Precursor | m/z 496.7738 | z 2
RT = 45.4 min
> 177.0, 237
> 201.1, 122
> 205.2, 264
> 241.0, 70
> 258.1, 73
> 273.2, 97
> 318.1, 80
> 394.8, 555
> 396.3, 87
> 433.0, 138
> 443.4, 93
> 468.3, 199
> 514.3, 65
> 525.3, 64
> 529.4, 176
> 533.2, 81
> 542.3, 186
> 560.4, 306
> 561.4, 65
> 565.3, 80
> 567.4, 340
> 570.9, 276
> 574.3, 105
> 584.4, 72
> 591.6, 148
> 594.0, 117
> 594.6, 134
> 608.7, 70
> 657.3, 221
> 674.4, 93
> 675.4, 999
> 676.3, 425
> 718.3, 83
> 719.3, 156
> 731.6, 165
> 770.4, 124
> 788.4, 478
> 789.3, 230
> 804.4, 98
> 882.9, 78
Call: GFIDDAVKK, almost certain
Modifications: none; Calculated mass: 991.5338 Da; Error: -0.8 ppm; Intensity explained: 58%; Residues the ladder does not order: D5-V7
Interpreted peaks: 675.4 y6; 394.8 y7 2+; 788.4 y7; 676.3 y6 iso1; 560.4 y5; 205.2 b2; 177.0 a2; 789.3 y7 iso1; 468.3 y8 2+; 542.3 y5-H2O; 770.4 y7-H2O; 718.3 b7; 318.1 b3; 258.1 y2-NH3; 561.4 y5 iso1

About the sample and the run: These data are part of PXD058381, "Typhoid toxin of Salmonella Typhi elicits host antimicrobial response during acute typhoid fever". Source species: Homo sapiens. Experimental condition: material: blood plasma, immunodepleted of 14 abundant proteins. Protease used: trypsin. Mass spectrometer: LTQ Orbitrap Elite. Fragmentation method: CID. Fragment masses are of low resolution, good to about 0.5 m/z.